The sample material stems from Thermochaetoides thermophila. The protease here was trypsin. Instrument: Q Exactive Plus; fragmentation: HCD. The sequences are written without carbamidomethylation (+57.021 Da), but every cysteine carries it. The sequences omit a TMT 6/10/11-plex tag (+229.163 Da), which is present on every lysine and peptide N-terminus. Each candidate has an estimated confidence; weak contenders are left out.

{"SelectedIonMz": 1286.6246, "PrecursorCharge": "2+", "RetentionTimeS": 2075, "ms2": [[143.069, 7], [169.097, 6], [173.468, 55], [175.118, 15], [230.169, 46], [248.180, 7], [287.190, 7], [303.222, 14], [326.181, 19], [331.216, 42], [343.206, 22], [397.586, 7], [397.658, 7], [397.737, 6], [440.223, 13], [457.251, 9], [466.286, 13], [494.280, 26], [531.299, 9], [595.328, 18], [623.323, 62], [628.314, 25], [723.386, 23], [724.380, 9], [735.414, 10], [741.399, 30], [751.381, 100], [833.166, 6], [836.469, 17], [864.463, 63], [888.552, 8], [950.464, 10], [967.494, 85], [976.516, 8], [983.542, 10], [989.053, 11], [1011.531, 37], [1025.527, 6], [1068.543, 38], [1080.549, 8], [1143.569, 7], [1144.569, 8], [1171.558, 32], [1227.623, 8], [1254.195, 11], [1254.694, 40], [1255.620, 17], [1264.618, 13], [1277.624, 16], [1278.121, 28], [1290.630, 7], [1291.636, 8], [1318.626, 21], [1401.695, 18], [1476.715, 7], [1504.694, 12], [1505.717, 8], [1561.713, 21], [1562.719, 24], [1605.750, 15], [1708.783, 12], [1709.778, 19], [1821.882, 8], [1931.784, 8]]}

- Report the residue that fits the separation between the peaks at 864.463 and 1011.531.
  The gap comes to 147.068. The residue that fits is phenylalanine (F), residue mass 147.068.

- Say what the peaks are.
  y1: 175.118
y3: 343.206
y4: 457.251
y6: 628.314
y7: 741.399
y9: 967.494
y10: 1068.543
y12: 1401.695
y13: 1561.713
y14: 1708.783
y15: 1821.882
b1: 331.216
b2: 494.280
b3: 623.323
b4: 751.381
b5: 864.463
b6: 1011.531
b7: 1171.558
b8: 1318.626
b9: 1504.694
b10: 1605.750
y3-NH3: 326.181
y4-NH3: 440.223
y7-NH3: 724.380
y9-NH3: 950.464
a1: 303.222
a2: 466.286
a3: 595.328
a4: 723.386
a5: 836.469
a6: 983.542
a7: 1143.569
a8: 1290.630
a9: 1476.715
prec-H2O 2+: 1277.624
prec-NH3 2+: 1278.121
internal PA: 169.097
intact tag: 230.169
a7 13C: 1144.569
a8 13C: 1291.636
y13 13C: 1562.719
y14 13C: 1709.778

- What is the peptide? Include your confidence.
  TYEQLFCFWTPEIGNNPAR
Assignment confidence: 99%

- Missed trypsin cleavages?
  No.